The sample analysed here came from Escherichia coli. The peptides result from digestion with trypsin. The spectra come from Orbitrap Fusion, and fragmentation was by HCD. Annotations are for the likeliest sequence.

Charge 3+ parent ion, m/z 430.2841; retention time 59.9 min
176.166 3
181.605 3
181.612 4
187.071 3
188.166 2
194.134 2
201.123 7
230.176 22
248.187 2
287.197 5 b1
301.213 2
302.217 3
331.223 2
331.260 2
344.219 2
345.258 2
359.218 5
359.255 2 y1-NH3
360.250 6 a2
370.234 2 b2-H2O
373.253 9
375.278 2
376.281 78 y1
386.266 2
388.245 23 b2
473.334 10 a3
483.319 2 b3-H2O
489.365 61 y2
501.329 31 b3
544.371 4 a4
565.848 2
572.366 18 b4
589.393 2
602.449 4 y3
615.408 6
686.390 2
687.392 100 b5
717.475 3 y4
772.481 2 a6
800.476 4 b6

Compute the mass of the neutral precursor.
Subtract 1.00728 from the m/z and multiply the result by 3: 1287.830 Da.

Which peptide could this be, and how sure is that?
(+229.16)-GTLADILK(+229.16) (prob. 99%)